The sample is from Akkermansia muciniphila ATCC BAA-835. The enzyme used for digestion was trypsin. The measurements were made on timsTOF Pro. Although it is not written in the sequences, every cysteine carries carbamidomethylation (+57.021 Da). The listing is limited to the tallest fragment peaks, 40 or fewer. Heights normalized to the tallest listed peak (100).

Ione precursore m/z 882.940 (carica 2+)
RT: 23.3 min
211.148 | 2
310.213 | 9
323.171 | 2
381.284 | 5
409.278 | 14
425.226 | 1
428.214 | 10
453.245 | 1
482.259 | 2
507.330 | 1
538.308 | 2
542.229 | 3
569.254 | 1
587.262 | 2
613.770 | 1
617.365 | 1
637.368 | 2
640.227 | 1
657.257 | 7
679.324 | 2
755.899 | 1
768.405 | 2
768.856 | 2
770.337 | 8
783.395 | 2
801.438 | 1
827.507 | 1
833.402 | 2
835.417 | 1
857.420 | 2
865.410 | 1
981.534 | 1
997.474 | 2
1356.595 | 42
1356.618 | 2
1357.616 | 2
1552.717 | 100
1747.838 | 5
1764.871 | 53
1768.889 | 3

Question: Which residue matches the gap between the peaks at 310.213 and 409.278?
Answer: Gap: 99.065 | Match: valine (V) | Residue mass: 99.068

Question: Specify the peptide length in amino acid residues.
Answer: It contains 17 residues.

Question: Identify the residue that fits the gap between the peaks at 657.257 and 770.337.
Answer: They sit 113.080 apart, and that matches leucine or isoleucine (L/I) (residue mass 113.084).

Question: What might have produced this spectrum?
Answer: VLPVPMMNIINGGAHSD, probability 99%

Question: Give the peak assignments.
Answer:
- 1552.717: y15
- 1764.871: prec
- 1356.595: y13
- 409.278: b4
- 310.213: b3
- 770.337: y8
- 657.257: y7
- 381.284: a4
- 768.405: b7
- 587.262: int(PMMNI)
- 997.474: y10
- 637.368: b6
- 833.402: y16(2+)
- 640.227: y7-NH3
- 865.410: y9-H2O

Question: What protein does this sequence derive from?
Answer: Enolase (eno, B2UQE2), residues 143 to 159.